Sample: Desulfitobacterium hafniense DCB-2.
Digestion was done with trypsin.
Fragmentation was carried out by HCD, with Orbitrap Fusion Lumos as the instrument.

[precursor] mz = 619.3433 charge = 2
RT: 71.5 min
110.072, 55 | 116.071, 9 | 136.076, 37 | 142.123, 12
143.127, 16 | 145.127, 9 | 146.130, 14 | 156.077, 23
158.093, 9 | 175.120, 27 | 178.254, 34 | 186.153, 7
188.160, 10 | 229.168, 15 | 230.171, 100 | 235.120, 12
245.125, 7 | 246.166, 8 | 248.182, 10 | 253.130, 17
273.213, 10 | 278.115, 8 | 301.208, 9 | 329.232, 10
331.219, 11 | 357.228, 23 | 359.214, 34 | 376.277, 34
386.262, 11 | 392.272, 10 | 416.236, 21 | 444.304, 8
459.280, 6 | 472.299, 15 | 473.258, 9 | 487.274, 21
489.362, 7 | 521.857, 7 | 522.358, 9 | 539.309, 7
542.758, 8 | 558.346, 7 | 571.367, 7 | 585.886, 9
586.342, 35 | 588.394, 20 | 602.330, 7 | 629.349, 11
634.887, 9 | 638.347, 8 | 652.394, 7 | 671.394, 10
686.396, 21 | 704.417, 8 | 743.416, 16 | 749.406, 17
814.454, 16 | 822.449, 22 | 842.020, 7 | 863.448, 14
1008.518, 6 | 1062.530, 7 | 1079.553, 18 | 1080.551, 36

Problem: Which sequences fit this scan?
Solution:
  [TMT6plex]-ADAVYNLSR (confidence 99%)

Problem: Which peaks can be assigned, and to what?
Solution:
136.08 → immonium Y
158.09 → y1-NH3
175.12 → y1
230.17 → cleaved tag
245.13 → y2-NH3
273.21 → a1
301.21 → b1
357.23 → y3-H2O
416.24 → b2
459.28 → a3
487.27 → b3
558.35 → a4
586.34 → b4
749.41 → b5
822.45 → y7
863.45 → b6

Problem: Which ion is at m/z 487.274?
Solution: m/z 487.274 = b3; the first 3 residues (ADA), charge 1+.